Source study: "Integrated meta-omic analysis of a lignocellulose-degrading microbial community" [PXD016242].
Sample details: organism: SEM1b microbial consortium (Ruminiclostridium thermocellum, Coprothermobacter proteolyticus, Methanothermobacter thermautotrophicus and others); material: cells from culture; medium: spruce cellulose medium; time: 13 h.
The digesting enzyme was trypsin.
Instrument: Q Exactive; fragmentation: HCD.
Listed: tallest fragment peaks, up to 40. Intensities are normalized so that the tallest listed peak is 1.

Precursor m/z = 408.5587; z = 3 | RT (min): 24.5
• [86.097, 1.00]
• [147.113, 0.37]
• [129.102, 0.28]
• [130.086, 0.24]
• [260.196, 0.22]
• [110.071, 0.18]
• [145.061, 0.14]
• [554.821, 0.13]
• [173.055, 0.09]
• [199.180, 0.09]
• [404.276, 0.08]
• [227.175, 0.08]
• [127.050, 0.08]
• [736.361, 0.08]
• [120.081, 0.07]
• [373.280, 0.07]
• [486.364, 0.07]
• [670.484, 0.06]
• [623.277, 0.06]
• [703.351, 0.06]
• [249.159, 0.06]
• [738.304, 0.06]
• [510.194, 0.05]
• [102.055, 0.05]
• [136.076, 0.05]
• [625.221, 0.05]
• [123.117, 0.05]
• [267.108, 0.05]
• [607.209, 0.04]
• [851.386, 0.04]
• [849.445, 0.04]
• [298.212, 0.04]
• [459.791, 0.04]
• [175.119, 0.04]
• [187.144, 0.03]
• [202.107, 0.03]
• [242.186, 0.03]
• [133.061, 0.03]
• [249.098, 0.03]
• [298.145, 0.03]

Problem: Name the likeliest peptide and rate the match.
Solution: N(+0.98)GDEHAILILK
Conf.: 99%

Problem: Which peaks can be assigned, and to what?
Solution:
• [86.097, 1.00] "imm L/I"
• [147.113, 0.37] "y1"
• [129.102, 0.28] "y1-H2O"
• [130.086, 0.24] "y1-NH3"
• [260.196, 0.22] "y2"
• [110.071, 0.18] "imm H"
• [145.061, 0.14] "a2"
• [554.821, 0.13] "y10++"
• [173.055, 0.09] "b2"
• [199.180, 0.09] "internal IL-CO"
• [404.276, 0.08] "y7++"
• [227.175, 0.08] "internal IL"
• [127.050, 0.08] "n/a"
• [736.361, 0.08] "n/a"
• [120.081, 0.07] "n/a"
• [373.280, 0.07] "y3"
• [486.364, 0.07] "y4"
• [670.484, 0.06] "y6"
• [623.277, 0.06] "n/a"
• [703.351, 0.06] "n/a"
• [249.159, 0.06] "n/a"
• [738.304, 0.06] "b7"
• [510.194, 0.05] "n/a"
• [102.055, 0.05] "imm E"
• [136.076, 0.05] "n/a"
• [625.221, 0.05] "b6"
• [123.117, 0.05] "n/a"
• [267.108, 0.05] "internal EH"
• [607.209, 0.04] "b6-H2O"
• [851.386, 0.04] "b8"
• [849.445, 0.04] "n/a"
• [298.212, 0.04] "internal AIL"
• [459.791, 0.04] "y8-H2O++"
• [175.119, 0.04] "n/a"
• [187.144, 0.03] "y3++"
• [202.107, 0.03] "n/a"
• [242.186, 0.03] "y2-H2O"
• [133.061, 0.03] "n/a"
• [249.098, 0.03] "internal EH-H2O"
• [298.145, 0.03] "n/a"

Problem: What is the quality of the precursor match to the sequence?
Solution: Calculation gives m/z 408.5592, hence an error of -1.2 ppm.

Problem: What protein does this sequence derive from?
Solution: Probable butyrate kinase (buk, B5Y8N2, Coprothermobacter proteolyticus), residues 267 to 277.

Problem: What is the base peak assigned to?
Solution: At m/z 86.097: imm L/I, corresponding to the immonium ion of leucine or isoleucine.

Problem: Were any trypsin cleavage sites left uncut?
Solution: Zero missed sites.